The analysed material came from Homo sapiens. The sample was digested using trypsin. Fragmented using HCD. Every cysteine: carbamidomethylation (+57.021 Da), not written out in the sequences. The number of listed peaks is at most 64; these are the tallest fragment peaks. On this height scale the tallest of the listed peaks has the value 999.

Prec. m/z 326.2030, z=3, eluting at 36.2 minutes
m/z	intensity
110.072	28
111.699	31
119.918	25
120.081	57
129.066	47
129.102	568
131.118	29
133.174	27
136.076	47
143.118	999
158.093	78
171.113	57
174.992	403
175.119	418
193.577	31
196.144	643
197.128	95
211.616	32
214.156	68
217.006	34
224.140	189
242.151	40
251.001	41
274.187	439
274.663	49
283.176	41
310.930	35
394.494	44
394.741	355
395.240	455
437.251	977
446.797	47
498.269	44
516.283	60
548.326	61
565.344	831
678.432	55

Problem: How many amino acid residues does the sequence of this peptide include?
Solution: Length: 8 residues.

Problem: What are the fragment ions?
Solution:
y1 +R 175.119
y2 +V 274.187
y3 +Y 437.251
y4 +K 565.344
y4 2+ 283.176
y5 +I 678.432
b2 +GL 171.113
y1-NH3 158.093
y4-NH3 2+ 274.663
a2 143.118
int(LQ-CO) 214.156
int(LQ) 242.151
Imm-Y 136.076

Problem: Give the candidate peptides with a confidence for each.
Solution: GLQIKYVR [confident]

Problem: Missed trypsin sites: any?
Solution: 1 left uncut: after K5.

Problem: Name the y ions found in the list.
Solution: y1, y2, y3, y4 and y5.